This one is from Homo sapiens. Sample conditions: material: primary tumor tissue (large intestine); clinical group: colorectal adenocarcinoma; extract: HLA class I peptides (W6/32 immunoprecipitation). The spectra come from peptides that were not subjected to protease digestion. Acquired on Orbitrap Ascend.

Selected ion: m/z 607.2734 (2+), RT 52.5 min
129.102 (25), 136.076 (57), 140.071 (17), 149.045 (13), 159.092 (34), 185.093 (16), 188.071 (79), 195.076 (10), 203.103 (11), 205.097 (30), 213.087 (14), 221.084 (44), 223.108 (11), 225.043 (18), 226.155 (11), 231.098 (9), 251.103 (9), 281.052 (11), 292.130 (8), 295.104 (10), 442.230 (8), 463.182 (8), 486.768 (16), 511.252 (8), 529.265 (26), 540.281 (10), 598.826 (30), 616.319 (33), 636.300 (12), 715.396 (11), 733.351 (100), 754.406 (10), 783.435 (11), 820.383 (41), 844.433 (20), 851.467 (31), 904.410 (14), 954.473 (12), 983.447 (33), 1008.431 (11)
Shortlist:
* ETYSPKTDSW (prob. 0.99)
PTMs: none; Molecular formula: C54H76N12O20; Bond coverage: 6 of 9; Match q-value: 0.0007; Protein match: Kelch-like protein 36 (KLHL36, Q8N4N3); Position in protein: 415-424; Organism: Homo sapiens; Observed mass: 1212.532 Da; Order taken from the database: E1-T2, K6-D8
Identified fragments: imm Y = 136.08 | imm W = 159.09 | int(SP) = 185.09 | a2 = 203.10 | y1 = 205.10 | b2-H2O = 213.09 | int(YS-CO) = 223.11 | int(PK) = 226.16 | b2 = 231.10 | int(YS) = 251.10 | y2 = 292.13 | int(PKTD) = 442.23 | b4-H2O = 463.18 | int(PKTDS) = 529.27 | y5 = 636.30 | y6 = 733.35 | y7 = 820.38 | b8-H2O = 904.41 | y8 = 983.45